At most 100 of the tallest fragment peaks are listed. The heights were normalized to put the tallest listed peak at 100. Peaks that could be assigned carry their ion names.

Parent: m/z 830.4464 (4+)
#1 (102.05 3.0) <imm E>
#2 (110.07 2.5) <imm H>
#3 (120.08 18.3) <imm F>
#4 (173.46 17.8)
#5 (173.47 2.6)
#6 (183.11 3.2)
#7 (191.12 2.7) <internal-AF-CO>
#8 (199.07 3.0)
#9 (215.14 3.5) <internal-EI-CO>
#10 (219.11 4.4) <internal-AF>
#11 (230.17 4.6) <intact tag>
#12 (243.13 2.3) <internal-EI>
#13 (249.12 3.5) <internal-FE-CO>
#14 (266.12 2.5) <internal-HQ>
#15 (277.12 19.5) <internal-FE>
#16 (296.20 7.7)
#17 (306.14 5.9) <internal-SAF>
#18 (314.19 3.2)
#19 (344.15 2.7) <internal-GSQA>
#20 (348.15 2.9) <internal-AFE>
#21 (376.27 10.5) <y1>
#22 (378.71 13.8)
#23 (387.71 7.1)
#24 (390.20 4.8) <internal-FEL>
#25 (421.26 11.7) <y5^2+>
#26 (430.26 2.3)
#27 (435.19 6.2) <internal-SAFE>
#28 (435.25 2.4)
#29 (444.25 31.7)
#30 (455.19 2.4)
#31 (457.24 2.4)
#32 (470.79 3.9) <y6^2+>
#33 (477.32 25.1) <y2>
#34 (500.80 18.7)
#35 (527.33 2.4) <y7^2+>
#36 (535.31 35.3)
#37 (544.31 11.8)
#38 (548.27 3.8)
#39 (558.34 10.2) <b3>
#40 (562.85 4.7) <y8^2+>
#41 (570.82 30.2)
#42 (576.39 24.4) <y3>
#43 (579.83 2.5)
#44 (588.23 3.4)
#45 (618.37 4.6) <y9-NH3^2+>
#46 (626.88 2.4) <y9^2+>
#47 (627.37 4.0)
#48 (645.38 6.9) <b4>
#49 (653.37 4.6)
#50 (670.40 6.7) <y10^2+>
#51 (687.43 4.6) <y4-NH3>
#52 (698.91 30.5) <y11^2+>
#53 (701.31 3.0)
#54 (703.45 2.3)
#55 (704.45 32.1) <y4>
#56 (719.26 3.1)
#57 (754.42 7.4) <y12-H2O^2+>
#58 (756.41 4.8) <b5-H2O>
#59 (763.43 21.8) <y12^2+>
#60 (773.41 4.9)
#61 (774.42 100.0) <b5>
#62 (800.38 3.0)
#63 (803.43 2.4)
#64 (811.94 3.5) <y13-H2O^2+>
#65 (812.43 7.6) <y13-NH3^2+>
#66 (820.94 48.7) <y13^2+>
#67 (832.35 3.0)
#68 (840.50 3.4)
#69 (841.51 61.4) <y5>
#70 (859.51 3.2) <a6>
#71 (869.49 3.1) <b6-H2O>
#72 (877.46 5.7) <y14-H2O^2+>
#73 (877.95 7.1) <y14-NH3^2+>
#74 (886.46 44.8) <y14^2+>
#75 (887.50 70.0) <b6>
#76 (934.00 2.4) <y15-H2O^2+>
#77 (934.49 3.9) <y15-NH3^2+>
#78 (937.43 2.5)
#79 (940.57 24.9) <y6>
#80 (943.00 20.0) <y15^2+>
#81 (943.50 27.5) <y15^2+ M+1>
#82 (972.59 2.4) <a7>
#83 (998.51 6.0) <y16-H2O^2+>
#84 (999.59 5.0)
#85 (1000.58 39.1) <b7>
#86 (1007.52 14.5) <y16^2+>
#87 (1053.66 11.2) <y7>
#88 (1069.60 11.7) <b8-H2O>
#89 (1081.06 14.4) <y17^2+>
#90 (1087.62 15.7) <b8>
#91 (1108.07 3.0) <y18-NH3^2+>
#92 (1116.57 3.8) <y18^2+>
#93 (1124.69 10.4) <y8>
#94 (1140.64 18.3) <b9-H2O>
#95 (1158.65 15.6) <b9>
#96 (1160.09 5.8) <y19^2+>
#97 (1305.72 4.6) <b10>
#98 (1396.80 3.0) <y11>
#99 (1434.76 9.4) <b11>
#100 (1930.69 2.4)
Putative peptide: [TMT6plex]-SQLSEILSAFELMDEGSQALVHQVTK[TMT6plex]
Assignment confidence: secure, 99%
Monoisotopic mass: 3317.7583 Da
Organism: Chaetomium thermophilum
Neutral mass: 3317.756 Da
Order taken from the database: S1-L3

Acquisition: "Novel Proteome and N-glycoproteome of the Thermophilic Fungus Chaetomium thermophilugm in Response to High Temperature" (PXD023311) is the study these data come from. Species: Thermochaetoides thermophila. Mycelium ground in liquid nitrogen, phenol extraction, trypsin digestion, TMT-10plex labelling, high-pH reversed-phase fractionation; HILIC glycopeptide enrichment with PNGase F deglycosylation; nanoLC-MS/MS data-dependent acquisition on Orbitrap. The protease here was trypsin. Data were collected with HCD fragmentation on Q Exactive Plus.